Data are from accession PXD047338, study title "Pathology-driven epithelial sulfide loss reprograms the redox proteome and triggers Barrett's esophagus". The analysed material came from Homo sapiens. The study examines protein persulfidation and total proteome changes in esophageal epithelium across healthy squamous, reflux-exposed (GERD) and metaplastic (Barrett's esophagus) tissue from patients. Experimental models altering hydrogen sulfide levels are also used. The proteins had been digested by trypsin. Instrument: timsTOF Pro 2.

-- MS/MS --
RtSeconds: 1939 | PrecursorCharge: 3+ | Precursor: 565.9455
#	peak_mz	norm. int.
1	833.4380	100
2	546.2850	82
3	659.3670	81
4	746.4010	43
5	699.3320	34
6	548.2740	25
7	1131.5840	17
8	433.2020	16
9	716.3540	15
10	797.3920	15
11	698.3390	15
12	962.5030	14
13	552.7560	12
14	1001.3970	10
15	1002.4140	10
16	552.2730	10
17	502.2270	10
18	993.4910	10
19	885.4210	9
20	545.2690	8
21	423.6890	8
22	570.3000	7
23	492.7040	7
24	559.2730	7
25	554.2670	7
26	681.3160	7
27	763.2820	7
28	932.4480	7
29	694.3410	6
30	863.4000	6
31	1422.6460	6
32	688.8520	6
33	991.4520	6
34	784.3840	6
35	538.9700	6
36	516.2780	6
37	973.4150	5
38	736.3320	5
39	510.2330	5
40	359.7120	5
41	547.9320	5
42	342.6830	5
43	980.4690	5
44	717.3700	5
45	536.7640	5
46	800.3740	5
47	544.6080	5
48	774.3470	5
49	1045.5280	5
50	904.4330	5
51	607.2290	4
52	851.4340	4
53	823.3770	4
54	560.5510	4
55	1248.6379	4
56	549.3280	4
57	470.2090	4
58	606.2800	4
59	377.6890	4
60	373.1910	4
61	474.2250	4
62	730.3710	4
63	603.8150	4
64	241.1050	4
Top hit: QKTGTAEM[Oxidation]SSILEER
Assignment confidence: secure
Mass error: +0.1 ppm | Explained intensity: 56% | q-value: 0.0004 | Taxon: Homo sapiens | Observed mass: 1694.815 Da | Peptide ends: one end was not made by the enzyme | Order not fixed by the main ion series: K2-T5, A6-E7, E13-R15
Marked peaks: 433.20 y3, 546.29 y4, 659.37 y5, 746.40 y6, 833.44 y7, 980.47 y8, 784.38 y14^2, 516.28 b5, 716.35 b7, 863.40 b8, 1422.65 y13-NH3, 698.34 b7-H2O, 699.33 b7-NH3, 423.69 b8-NH3^2, 544.61 parent-CH4SO^3